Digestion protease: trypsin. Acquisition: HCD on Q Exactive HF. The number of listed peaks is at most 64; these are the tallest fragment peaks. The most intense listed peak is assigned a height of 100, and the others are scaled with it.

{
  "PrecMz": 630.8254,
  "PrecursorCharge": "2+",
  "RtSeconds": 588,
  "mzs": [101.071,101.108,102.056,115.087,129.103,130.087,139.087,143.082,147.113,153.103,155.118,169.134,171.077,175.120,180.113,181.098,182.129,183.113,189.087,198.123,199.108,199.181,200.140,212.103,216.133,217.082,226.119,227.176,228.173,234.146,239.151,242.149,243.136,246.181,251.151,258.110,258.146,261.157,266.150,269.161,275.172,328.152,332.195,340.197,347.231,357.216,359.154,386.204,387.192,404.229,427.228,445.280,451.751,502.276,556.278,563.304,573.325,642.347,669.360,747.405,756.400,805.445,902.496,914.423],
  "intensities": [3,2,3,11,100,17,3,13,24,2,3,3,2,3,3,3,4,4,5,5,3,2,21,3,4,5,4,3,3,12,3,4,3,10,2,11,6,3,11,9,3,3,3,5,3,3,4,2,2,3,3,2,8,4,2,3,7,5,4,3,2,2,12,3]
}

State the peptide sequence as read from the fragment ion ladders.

Given a precursor m/z of 630.8254 and a charge of 2+, the neutral mass equals 1259.636 Da.

Stepping through the y ions from the C-terminus, beginning from water plus a proton (19.018):
y1 147.113: +128.095 = K
y2 234.146: +87.033 = S
y3 347.231: +113.085 = L/I
y5 563.304: +216.073 = a gap (could be D + T, or E + S, in either order)
y7 805.445: +242.141 = a gap (could be E + L/I, or K + N, in either order)
y8 902.496: +97.051 = P
MH+ exceeds the last y ion by 358.15, corresponding to an open gap

b ions read from the N-terminal end; the starting point is a proton (1.007):
b2 143.082: +142.075 = a mass that would fit A + A
b3 258.110: +115.028 = D
b4 359.154: +101.044 = T
b ion 914.423: +555.269 = an open gap
From the last b ion to the whole peptide (MH+ - H2O): 328.21 = an open gap

From these steps alone: <gap 142.075>DTP<gap 242.141><gap 216.073>LSK. L = Leu or Ile.

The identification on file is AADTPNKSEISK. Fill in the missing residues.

AA weighs 142.074, for the gap of 142.075.
NK weighs 242.138, for the gap of 242.141.
SE weighs 216.075, for the gap of 216.073.
Calculated mass 1259.636 Da; observed 1259.636 Da.

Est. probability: 99%
Ion assignments: 129.103 is y1-H2O; 147.113 is y1; 130.087 is y1-NH3; 143.082 is b2; 234.146 is y2; 902.496 is y8; 258.110 is b3; 115.087 is a2; 451.751 is y8++; 340.197 is internal PNK; 216.133 is y2-H2O; 502.276 is y9++; 669.360 is internal PNKSEI; 359.154 is b4; 914.423 is b9; 347.231 is y3; 563.304 is y5; 102.056 is imm E; 427.228 is internal PNKS; 805.445 is y7; 556.278 is internal PNKSE; 101.108 is imm K